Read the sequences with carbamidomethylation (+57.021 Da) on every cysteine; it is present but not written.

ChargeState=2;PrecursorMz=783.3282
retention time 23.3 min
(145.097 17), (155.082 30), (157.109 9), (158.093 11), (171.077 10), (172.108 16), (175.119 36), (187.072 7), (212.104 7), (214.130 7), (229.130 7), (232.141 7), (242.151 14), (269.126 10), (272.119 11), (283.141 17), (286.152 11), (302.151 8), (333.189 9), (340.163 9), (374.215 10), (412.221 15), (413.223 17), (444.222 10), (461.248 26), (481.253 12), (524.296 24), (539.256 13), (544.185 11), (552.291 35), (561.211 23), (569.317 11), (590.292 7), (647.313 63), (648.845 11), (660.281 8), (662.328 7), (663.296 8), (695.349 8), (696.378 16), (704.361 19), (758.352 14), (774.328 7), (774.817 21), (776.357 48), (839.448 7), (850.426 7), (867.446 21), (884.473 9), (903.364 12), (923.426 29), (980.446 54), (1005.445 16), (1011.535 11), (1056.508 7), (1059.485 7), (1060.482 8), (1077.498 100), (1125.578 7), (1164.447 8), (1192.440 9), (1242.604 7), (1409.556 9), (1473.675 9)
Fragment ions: 175.119 y(1) +R | 374.215 y(3) +AQ | 663.296 y(5) +CE | 1005.445 y(8) +VNE | 1409.556 y(11) +CED | 561.211 b(4) | 660.281 b(5) +V | 774.328 b(6) +N | 903.364 b(7) +E | 1192.440 b(9) +CE | 157.109 y(1)-H2O | 158.093 y(1)-NH3 | 286.152 y(2)-NH3 | 544.185 b(4)-NH3 | 1164.447 a(9) | 774.817 parent-NH3²⁺
Ranked matches:
1) RCEDVNECEAQR 0.99
Modified residues: only the fixed ones | Molecular formula: C58H96N22O25S2 | Mass error: +3.8 ppm | Backbone bonds with an ion: 7 of 11 | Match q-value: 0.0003 | Protein match: Fibulin-2 (FBLN2, P98095) | Species: Homo sapiens | Measured neutral mass: 1564.642 Da

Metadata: The sample material stems from Homo sapiens. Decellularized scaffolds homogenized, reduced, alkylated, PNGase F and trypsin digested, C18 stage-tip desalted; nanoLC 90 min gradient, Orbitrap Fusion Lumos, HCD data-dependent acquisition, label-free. The peptides result from digestion with trypsin. Fragmentation was carried out by HCD, with Orbitrap Fusion Lumos as the instrument.